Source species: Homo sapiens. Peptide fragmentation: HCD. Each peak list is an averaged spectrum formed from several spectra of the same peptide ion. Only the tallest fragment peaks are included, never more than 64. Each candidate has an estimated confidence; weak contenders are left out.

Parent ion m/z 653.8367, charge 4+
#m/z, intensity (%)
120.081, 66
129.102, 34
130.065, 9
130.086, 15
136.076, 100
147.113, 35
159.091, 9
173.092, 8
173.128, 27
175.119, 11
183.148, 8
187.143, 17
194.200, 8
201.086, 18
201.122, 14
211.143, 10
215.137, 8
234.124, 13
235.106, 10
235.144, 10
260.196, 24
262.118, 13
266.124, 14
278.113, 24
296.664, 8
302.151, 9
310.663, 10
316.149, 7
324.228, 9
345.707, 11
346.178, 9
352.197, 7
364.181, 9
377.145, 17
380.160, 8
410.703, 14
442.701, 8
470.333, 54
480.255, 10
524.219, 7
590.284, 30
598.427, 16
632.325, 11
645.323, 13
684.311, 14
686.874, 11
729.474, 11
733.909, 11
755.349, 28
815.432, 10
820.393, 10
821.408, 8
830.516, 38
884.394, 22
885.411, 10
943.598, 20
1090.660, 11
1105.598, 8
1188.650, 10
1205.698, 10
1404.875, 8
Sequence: TLHQGM(ox)AEVYNFDFITMKPILK (0.99)
Modified residues: oxidation on M6 | Calculated monoisotopic mass: 2611.3179 Da | Cleavages seen: 18 of 21
Matched peaks: 147.113 -> y1; 260.196 -> y2; 187.143 -> y3++; 470.333 -> y4; 598.427 -> y5; 729.474 -> y6; 830.516 -> y7; 943.598 -> y8; 1090.660 -> y9; 1205.698 -> y10; 733.909 -> y12++; 815.432 -> y13++; 215.137 -> b2; 352.197 -> b3; 480.255 -> b4; 684.311 -> b6; 755.349 -> b7; 884.394 -> b8; 442.701 -> b8++; 129.102 -> y1-H2O; 130.086 -> y1-NH3; 820.393 -> b8-CH4SO; 173.092 -> int. AE-CO; 183.148 -> int. PI-CO; 201.086 -> int. AE; 211.143 -> int. PI; 234.124 -> int. NF-CO; 262.118 -> int. NF; 266.124 -> int. HQ; 278.113 -> int. YN; 324.228 -> int. PIL; 346.178 -> int. ITM; 377.145 -> int. NFD; 524.219 -> int. NFDF; 120.081 -> Imm-F; 136.076 -> Imm-Y; 821.408 -> b8-CH4SO isotope; 885.411 -> b8 isotope